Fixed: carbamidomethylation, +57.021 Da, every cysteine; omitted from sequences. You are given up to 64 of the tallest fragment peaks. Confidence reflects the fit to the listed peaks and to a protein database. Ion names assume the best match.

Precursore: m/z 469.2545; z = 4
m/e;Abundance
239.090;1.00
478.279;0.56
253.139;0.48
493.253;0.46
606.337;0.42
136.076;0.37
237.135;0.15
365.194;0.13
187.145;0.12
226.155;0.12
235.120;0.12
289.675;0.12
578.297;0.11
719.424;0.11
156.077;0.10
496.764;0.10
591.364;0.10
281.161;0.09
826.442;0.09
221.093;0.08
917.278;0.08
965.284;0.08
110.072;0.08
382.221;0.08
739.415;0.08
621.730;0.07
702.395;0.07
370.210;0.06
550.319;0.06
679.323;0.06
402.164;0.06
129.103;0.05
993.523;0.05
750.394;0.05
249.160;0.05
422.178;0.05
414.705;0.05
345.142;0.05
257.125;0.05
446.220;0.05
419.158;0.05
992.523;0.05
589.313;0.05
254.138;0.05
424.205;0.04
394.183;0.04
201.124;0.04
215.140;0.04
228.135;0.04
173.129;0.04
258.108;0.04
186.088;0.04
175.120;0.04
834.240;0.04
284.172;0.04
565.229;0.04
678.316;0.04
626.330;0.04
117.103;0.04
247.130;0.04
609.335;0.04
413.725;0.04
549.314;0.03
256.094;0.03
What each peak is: y4 478.279 | b4 493.253 | b5 606.337 | imm Y 136.076 | b2 237.135 | b3 365.194 | internal PK 226.155 | y2-18 235.120 | b10^2+ 578.297 | b6 719.424 | y1 156.077 | y9^2+ 496.764 | y5 591.364 | internal YG 221.093 | imm H 110.072 | b6-17 702.395 | internal QQI 370.210 | internal GSEQ 402.164 | y9 iso1 993.523 | internal SEQ 345.142 | internal QQ 257.125 | y9 992.523 | b5-17 589.313 | internal HQQ 394.183 | internal EQ 258.108 | y11-17^2+ 626.330 | b4^2+ 247.130
Putative peptide: VHQQIIYGSEQIPKPH (very high)
Mods: none | Chemical formula: C85H132N24O24 | Calculated monoisotopic mass: 1872.9846 Da | Precursor error: +2.3 ppm | Explained intensity: 51% | Order not shown by the fragments: V1-H2, G8-E10, P13-P15

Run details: Source species: Homo sapiens. The experiment used HCD for fragmentation.